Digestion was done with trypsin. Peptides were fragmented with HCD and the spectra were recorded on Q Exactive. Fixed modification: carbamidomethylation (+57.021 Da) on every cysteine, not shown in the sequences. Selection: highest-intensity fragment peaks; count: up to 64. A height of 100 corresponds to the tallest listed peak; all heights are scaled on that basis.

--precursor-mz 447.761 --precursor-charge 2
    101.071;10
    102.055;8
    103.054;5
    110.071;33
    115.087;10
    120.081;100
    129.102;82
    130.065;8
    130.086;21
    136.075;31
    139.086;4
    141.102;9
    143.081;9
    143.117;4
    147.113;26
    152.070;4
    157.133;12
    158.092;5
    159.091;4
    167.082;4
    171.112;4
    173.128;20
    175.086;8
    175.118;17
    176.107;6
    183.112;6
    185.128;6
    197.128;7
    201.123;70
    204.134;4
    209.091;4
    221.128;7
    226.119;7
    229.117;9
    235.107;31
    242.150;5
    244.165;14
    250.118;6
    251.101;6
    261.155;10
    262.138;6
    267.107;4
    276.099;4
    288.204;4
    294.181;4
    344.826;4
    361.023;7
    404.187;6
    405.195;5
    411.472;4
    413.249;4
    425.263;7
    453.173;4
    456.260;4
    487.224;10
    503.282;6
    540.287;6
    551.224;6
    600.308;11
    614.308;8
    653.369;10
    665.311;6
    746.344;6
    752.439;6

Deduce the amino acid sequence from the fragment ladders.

The precursor appears at m/z 447.761 with charge 2+; its neutral mass is 893.507 Da.

Here is the y series, read from the C-terminus and starting from water plus a proton (19.018):
y1 175.118: +156.100 = R
y2 288.204: +113.086 = L/I
y3 425.263: +137.059 = H
y4 540.287: +115.024 = D
y5 653.369: +113.082 = L/I
y6 752.439: +99.070 = V
Intact peptide (MH+) less the final y ion: 142.08 = a mass that would fit A + A

b series, N-terminal residue first, counted from a proton (1.007):
b2 143.081: +142.074 = a mass that would fit A + A
b3 242.150: +99.069 = V

From these steps alone: [142.074]VLDHLR. I and L are not distinguished.

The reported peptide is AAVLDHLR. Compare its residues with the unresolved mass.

Gap 142.074 -> AA (142.074)
Whole peptide: calculated 893.508 Da, measured 893.507.

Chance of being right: 99%
Matched peaks: 110.071 imm. H; 115.087 a2; 143.081 b2; 158.092 y1-NH3; 175.118 y1; 242.150 b3; 262.138 y4-NH3^2+; 288.204 y2; 425.263 y3; 540.287 y4; 653.369 y5; 752.439 y6